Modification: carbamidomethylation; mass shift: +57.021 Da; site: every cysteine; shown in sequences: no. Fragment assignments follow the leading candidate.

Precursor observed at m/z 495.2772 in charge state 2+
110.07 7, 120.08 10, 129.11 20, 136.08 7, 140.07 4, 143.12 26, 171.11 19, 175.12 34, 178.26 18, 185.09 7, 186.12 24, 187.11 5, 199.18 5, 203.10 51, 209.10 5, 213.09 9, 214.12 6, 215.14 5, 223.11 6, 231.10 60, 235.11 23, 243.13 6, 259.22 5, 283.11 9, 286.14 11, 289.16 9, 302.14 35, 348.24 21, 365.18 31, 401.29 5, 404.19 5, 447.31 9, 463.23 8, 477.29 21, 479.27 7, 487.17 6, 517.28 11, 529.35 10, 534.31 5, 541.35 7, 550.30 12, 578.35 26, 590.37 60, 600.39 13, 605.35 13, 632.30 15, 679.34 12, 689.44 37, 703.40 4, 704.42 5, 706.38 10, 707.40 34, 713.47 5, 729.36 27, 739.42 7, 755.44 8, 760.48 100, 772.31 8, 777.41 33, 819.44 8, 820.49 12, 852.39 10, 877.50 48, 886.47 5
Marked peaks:
* 175.12 = y1 +R
* 534.31 = y4 +VLM(+15.99)
* 605.35 = y5 +A
* 704.42 = y6 +V
* 819.44 = y7 +D
* 171.11 = b2 +GI
* 286.14 = b3 +D
* 541.35 = y5-CH4SO
* 755.44 = y7-CH4SO
* 143.12 = a2
Candidate: GIDVAVLM(+15.99)R
Certainty: highly likely
PTMs: oxidation on M8 | Formula: C42H76N12O13S | Calculated mass: 988.5376 Da | Intensity explained: 13% | Backbone bonds with an ion: 5 of 8 | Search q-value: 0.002 | Source protein: Endonuclease/exonuclease/phosphatase family protein (RHE_CH02722, Q2K6P4) | Position in protein: 114-122 | Protein's organism: Rhizobium etli | Order not shown by the fragments: G1-I2, V6-M8

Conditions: The sample was obtained from Rhizobium etli CFN 42. Sample details: strain: CFN42; material: bacteroids from root nodules; setting: symbiosis with Phaseolus vulgaris; time: 18 days post-inoculation. Digestion was done with trypsin. Spectra were recorded on LTQ using HCD fragmentation.